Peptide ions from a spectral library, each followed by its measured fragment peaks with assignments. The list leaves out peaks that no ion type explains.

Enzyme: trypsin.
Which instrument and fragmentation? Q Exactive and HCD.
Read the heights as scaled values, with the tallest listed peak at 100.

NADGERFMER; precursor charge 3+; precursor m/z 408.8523
120.081 12 imm F
158.093 13 a2
175.120 21 y1
286.152 2 y2-H2O
304.163 12 y2
369.691 12 y5++
434.212 4 y6++
435.203 11 y3
454.210 2 y7-NH3++
462.723 100 y7++
511.233 4 y8-H2O++
520.237 48 y8++
555.756 19 y9++
582.272 10 y4
Probability: 0.99

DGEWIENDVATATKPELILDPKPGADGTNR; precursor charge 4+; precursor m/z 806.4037
145.061 5 a2
159.092 41 imm W
173.056 14 b2
226.155 31 internal-KP
243.134 4 internal-IE
272.176 14 internal-WI-CO
274.104 5 a3
284.087 6 b3-H2O
300.172 6 internal-WI
302.098 43 b3
316.129 8 internal-EW
329.147 5 internal-NDV
341.110 5 internal-END-H2O
359.119 7 internal-END
394.188 17 y8++
447.232 24 y4
460.182 9 a4
470.167 5 b4-H2O
472.205 6 internal-IEND
488.177 28 b4
506.762 71 y10++
601.260 9 b5
722.394 7 y21+++
755.415 6 y22+++
787.369 100 y8
831.771 14 y24+++
846.952 17 y16++
847.452 20 y16++ 13C
874.784 35 y25+++
912.482 26 y26+++
961.529 10 y18++
974.516 10 y27+++
997.045 7 y19++
1012.518 67 y10
1047.572 10 y20++
1048.070 17 y20++ 13C
1083.080 19 y21++
1127.543 8 y11
1692.871 5 y16
Probability: 0.99